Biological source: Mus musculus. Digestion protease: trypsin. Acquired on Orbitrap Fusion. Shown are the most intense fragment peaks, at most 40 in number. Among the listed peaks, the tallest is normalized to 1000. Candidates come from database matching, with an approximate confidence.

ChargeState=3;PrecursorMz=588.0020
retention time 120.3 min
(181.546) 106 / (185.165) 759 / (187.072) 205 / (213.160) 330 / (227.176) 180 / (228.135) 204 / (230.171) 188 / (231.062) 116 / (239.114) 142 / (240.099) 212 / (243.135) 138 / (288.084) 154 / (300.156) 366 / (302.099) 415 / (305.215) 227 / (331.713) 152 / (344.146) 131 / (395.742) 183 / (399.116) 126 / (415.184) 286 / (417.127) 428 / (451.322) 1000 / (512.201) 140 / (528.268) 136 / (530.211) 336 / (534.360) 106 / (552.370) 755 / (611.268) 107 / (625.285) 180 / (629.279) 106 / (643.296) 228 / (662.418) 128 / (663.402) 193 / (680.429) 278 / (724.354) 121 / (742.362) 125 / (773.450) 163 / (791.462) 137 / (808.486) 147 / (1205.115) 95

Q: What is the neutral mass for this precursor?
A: The calculation (m/z − 1.00728) × 3 returns 1760.984 Da.

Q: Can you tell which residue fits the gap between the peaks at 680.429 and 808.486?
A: The match is glutamine (Q): gap 128.057, residue mass 128.059.

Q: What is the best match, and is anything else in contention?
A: VLDDGELLVQQTK[TMTpro]
Confidence in the match: 99%

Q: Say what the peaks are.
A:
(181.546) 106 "unknown" / (185.165) 759 "a2" / (187.072) 205 "internal GE" / (213.160) 330 "b2" / (227.176) 180 "internal LL" / (228.135) 204 "internal VQ" / (230.171) 188 "unknown" / (231.062) 116 "internal DD" / (239.114) 142 "unknown" / (240.099) 212 "unknown" / (243.135) 138 "internal EL" / (288.084) 154 "internal DDG" / (300.156) 366 "internal GEL" / (302.099) 415 "internal DGE" / (305.215) 227 "tag ion" / (331.713) 152 "y3-H2O++" / (344.146) 131 "internal LDD" / (395.742) 183 "y4-H2O++" / (399.116) 126 "unknown" / (415.184) 286 "internal DGEL" / (417.127) 428 "internal DDGE" / (451.322) 1000 "y1" / (512.201) 140 "unknown" / (528.268) 136 "unknown" / (530.211) 336 "unknown" / (534.360) 106 "y2-H2O" / (552.370) 755 "y2" / (611.268) 107 "b6-H2O" / (625.285) 180 "unknown" / (629.279) 106 "b6" / (643.296) 228 "unknown" / (662.418) 128 "y3-H2O" / (663.402) 193 "y3-NH3" / (680.429) 278 "y3" / (724.354) 121 "b7-H2O" / (742.362) 125 "b7" / (773.450) 163 "unknown" / (791.462) 137 "y4-NH3" / (808.486) 147 "y4" / (1205.115) 95 "unknown"